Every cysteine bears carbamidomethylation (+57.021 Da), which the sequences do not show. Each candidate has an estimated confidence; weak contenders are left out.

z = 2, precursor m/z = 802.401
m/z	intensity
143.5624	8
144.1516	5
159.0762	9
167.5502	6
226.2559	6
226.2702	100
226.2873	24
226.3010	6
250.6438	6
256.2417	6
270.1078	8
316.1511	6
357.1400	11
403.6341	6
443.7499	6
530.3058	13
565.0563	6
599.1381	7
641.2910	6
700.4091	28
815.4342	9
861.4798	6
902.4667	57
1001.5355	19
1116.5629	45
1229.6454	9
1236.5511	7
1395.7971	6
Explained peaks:
159.0762 b2
270.1078 b3-H2O
316.1511 internal SID
357.1400 b4-H2O
530.3058 y5
700.4091 y7
815.4342 y8
902.4667 y9
1001.5355 y10
1116.5629 y11
1229.6454 y12
ID: GTESIDVSDGLGANIR
Confidence: high, 99%
Chemical formula: C65H110N20O27 | Theoretical neutral mass: 1602.7849 Da | Explained intensity: 50% | Backbone bonds with an ion: 8 of 15 | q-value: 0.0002 | Order not shown by the fragments: G1-T2, E3-S4, G10-L11, G12-R16

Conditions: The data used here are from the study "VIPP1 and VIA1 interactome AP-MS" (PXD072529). Organisms in this study: Synechocystis sp. PCC 6803 and Chlamydomonas reinhardtii. Digitonin lysis, anti-VIPP1 (Protein A Dynabeads) or anti-FLAG M2 immunoprecipitation, SDS-PAGE, in-gel reduction, alkylation and trypsin digestion; nano-LC C18 with Orbitrap Exploris 480 FAIMS DDA or Orbitrap Astral DIA. Recorded for this sample: extract: co-immunoprecipitation eluate, in-gel trypsin digest. Digestion was done with trypsin. The technique used to fragment the peptides was HCD.